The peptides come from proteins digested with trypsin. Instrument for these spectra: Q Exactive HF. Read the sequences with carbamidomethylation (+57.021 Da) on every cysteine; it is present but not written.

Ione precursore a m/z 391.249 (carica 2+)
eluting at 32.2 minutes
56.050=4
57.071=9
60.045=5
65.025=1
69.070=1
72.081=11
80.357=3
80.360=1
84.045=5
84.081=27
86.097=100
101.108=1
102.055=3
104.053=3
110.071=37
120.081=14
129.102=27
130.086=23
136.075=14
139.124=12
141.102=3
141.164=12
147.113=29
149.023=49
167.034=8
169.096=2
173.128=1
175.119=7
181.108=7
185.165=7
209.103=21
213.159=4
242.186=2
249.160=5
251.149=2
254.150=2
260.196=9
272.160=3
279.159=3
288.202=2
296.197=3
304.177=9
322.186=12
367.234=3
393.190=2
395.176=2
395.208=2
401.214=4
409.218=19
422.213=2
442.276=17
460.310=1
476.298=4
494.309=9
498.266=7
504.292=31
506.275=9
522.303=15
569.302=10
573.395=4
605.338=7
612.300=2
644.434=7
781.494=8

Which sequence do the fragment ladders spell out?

The precursor at m/z 391.249, charge 2+, has a neutral mass of 780.483 Da.

y series, C-terminal residue first, counted from water plus a proton (19.018):
y1 147.113: +128.095 = K
y2 260.196: +113.083 = L/I
y4 460.310: +200.114 = a mass that would fit L/I + S, or T + V
y5 573.395: +113.085 = L/I
y6 644.434: +71.039 = A
Mass difference, last y ion to MH+: 137.06 = H

Stepping through the b ions from the N-terminus, beginning from a proton (1.007):
b2 209.103: +208.096 = a mass that would fit A + H
b3 322.186: +113.083 = L/I
b4 409.218: +87.032 = S
b5 522.303: +113.085 = L/I
The whole peptide (MH+ - H2O) lies 241.18 above the last b ion, matching a mass that would fit K + L/I

The peptide comes out as HALSILK, calculated mass 780.486 Da. Caveat: nothing in these steps tells L from I.

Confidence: 99%
Interpreted peaks: 60.045 = Imm-S, 84.081 = Imm-K-NH3, 86.097 = Imm-L/I, 101.108 = Imm-K, 110.071 = Imm-H, 129.102 = y1-H2O, 130.086 = y1-NH3, 147.113 = y1, 181.108 = a2, 209.103 = b2, 242.186 = y2-H2O, 254.150 = ALS-H2O internal, 260.196 = y2, 272.160 = ALS internal, 304.177 = b3-H2O, 322.186 = b3, 409.218 = b4, 460.310 = y4, 494.309 = a5, 504.292 = b5-H2O, 522.303 = b5, 573.395 = y5, 644.434 = y6, 781.494 = p